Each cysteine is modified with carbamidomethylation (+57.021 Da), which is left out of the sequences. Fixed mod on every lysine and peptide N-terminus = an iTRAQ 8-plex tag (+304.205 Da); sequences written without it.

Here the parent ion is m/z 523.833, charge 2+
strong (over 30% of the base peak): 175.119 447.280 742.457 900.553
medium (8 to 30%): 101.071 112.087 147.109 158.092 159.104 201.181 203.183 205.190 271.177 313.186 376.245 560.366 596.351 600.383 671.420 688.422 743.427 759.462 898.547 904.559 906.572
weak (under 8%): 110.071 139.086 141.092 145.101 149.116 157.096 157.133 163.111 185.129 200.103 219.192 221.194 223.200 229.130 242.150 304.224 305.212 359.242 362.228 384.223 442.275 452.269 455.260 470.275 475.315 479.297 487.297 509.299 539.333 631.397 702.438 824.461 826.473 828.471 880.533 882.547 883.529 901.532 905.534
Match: AAIQALR, 40%; or AALQAIR, 40%; or AALQALR, 20%
Measured neutral mass: 1045.651 Da
Peak assignments (top candidate):
m/z 101.071: immonium Q
m/z 112.087: immonium R-NH3
m/z 158.092: y1-NH3
m/z 175.119: y1
m/z 271.177: y2-NH3
m/z 305.212: tag ion
m/z 313.186: AIQ internal
m/z 359.242: y3
m/z 376.245: b1
m/z 384.223: AIQA internal
m/z 447.280: b2
m/z 470.275: y4-NH3
m/z 487.297: y4
m/z 560.366: b3
m/z 600.383: y5
m/z 671.420: y6
m/z 688.422: b4
m/z 759.462: b5

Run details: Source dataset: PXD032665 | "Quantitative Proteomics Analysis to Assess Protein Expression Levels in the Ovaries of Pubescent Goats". The biological material was derived from Capra hircus. Experimental condition: strain: Anhui white goat; material: ovary; itraq mix: prepubertal and pubertal ovaries. Proteolysis: trypsin. Instrument = Q Exactive HF.